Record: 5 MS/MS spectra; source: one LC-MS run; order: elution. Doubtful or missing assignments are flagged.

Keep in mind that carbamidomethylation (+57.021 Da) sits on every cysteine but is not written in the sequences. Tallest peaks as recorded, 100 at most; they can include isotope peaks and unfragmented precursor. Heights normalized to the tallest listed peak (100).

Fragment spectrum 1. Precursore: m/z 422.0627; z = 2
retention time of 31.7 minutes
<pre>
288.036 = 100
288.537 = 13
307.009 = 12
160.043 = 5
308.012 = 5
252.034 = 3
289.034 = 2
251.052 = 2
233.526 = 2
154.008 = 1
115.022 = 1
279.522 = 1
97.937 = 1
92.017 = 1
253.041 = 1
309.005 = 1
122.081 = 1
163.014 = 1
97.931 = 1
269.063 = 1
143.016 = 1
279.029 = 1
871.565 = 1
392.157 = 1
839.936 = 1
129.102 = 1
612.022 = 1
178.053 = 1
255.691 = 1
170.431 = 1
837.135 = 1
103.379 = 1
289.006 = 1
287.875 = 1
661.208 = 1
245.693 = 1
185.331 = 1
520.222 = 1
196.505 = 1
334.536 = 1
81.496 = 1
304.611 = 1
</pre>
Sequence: none found

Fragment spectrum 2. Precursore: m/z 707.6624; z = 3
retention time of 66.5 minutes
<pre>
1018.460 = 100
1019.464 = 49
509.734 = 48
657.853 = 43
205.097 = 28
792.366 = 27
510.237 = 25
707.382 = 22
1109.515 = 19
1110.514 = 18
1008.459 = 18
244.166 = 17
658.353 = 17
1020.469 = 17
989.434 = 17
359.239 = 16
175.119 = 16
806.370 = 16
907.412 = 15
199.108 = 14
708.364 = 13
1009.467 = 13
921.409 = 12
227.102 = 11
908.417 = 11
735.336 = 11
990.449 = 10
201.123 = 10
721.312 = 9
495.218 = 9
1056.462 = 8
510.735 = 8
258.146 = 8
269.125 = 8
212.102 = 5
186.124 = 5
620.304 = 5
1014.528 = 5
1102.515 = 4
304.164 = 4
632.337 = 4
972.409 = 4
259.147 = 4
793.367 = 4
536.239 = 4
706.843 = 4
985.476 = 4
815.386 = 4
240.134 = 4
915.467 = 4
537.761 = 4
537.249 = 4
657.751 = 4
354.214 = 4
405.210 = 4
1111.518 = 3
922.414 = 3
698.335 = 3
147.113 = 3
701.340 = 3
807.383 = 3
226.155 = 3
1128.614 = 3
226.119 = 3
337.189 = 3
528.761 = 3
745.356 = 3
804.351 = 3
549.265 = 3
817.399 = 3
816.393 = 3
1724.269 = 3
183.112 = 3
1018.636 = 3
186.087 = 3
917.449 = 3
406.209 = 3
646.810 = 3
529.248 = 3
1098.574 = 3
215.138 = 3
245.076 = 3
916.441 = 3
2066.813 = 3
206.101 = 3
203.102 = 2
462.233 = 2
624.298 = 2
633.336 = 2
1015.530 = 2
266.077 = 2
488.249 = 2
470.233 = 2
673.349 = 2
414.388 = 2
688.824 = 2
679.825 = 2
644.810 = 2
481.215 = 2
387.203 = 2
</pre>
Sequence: unassigned

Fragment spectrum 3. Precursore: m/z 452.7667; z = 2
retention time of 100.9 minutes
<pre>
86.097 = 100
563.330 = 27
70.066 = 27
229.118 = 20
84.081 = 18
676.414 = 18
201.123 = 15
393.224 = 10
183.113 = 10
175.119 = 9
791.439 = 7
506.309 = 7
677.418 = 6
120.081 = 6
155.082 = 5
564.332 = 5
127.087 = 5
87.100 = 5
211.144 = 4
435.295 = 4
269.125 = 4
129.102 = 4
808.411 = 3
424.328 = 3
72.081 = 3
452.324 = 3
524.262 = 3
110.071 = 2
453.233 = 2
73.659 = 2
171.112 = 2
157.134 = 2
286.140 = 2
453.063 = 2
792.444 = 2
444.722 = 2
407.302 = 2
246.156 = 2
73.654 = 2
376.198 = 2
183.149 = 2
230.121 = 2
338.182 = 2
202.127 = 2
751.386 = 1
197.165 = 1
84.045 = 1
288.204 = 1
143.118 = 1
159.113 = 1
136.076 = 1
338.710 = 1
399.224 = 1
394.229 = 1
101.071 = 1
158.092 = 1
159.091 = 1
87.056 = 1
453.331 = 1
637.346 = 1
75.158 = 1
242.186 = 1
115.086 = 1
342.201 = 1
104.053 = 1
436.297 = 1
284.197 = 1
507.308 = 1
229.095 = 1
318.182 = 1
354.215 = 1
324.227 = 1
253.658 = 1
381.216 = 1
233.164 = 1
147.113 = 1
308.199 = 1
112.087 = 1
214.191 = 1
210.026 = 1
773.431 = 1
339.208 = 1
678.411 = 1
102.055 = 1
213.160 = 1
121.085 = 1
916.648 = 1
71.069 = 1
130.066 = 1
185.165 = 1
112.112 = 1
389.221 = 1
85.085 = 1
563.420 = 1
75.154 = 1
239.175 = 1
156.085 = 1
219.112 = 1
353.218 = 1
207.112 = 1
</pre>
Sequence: ILDFGLAR (50%) / IVADFLAR (5%)
Fragment assignments for the first candidate: 86.097 L/I immonium, 87.100 L/I immonium 13C, 112.087 R-NH3 immonium, 120.081 F immonium, 121.085 F immonium 13C, 143.118 int(GL-CO), 158.092 y1-NH3, 171.112 int(GL), 175.119 y1, 201.123 int(LD-CO), 202.127 int(LD-CO) 13C, 229.118 int(LD), 230.121 int(LD) 13C, 246.156 y2, 318.182 int(FGL), 342.201 b3, 389.221 int(FGLA), 563.330 y5, 564.332 y5 13C, 773.431 y7-H2O, 791.439 y7, 792.444 y7 13C

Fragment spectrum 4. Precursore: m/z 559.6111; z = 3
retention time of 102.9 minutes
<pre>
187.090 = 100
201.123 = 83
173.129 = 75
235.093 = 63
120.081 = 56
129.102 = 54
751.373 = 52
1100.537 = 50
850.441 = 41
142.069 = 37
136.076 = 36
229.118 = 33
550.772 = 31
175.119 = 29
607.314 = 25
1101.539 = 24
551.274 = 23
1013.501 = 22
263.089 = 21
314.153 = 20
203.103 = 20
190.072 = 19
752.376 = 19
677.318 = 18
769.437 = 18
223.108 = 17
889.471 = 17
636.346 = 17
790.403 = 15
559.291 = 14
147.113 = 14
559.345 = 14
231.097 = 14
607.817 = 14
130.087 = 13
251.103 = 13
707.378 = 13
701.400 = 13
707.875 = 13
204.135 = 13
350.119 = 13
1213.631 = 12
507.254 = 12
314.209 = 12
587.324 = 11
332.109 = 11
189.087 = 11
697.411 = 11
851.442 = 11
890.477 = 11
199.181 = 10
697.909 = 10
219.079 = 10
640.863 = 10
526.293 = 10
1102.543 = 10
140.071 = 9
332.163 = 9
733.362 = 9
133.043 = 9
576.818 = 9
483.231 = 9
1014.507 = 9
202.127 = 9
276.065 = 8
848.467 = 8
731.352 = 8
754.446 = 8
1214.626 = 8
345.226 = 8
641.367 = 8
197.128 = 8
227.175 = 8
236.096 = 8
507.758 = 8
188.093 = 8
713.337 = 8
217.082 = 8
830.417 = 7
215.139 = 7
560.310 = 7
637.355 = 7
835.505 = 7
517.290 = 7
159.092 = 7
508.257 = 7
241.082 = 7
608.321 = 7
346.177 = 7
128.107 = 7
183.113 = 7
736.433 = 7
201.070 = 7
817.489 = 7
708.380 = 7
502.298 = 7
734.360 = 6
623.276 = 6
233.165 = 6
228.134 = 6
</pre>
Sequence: unidentified

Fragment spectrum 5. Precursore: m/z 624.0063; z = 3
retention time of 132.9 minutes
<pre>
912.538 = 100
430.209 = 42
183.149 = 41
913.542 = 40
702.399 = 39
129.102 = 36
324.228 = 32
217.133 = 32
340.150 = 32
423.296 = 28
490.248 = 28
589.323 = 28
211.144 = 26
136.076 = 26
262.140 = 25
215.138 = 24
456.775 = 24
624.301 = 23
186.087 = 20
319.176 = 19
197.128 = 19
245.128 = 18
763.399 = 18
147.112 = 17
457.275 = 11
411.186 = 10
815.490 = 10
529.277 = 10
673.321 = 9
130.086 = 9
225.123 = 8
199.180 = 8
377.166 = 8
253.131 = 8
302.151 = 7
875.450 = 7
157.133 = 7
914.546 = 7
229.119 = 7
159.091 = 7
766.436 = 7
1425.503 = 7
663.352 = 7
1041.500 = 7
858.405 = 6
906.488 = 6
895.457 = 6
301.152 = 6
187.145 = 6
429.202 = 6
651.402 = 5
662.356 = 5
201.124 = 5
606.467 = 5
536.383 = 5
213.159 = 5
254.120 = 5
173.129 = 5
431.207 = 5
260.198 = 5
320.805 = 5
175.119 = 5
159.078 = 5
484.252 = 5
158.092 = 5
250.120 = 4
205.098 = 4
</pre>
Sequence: unknown

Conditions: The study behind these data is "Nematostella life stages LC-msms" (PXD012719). Taxonomy: Nematostella vectensis. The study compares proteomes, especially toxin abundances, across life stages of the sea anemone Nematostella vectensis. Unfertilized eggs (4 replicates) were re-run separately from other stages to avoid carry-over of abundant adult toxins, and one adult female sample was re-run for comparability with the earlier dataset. The digesting enzyme was trypsin. The peptide ions were fragmented by HCD; the mass spectrometer was Q Exactive.